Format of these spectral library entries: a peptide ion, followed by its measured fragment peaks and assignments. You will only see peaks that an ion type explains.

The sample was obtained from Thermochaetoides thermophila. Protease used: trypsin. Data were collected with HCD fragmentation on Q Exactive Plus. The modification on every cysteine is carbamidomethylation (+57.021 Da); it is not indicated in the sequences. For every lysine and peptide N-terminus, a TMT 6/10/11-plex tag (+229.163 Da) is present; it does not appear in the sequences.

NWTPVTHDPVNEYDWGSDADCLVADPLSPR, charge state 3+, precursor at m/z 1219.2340
(110.071,0.08) <Imm-H>;
(136.075,0.03) <Imm-Y>;
(159.091,0.04) <Imm-W>;
(175.118,0.05) <y1>;
(230.169,0.13) <tag ion>;
(253.092,0.04) <internal-HD>;
(255.144,0.04) <y2-NH3>;
(272.170,0.08) <y2>;
(311.171,0.04) <internal-PVN>;
(331.141,0.04) <internal-WGS>;
(344.211,0.04) <b1>;
(354.139,0.08) <internal-THD>;
(359.202,0.04) <y3>;
(440.213,0.04) <internal-PVNE>;
(530.290,0.09) <b2>;
(550.259,0.07) <internal-PVTHD>;
(552.313,0.03) <y5-NH3>;
(569.338,1.00) <y5>;
(590.799,0.37) <b8++>;
(631.338,0.26) <b3>;
(639.323,0.05) <b9++>;
(684.367,0.06) <y6>;
(688.860,0.06) <b10++>;
(718.303,0.07) <internal-PVNEYD>;
(745.883,0.10) <b11++>;
(746.379,0.14) <b11++ iso1>;
(755.401,0.13) <y7>;
(799.464,0.09) <a5>;
(810.400,0.16) <b12++>;
(827.460,0.21) <b5>;
(854.474,0.08) <y8>;
(891.935,0.05) <b13++>;
(910.501,0.04) <b6-H2O>;
(928.505,0.25) <b6>;
(940.933,0.06) <b14-NH3++>;
(949.452,0.19) <b14++>;
(1047.555,0.04) <b7-H2O>;
(1065.563,0.08) <b7>;
(1127.580,0.06) <y10>;
(1180.591,0.30) <b8>;
(1242.605,0.06) <y11>;
(1313.641,0.08) <y12>;
(1572.717,0.08) <y15>
Probability correct: 99%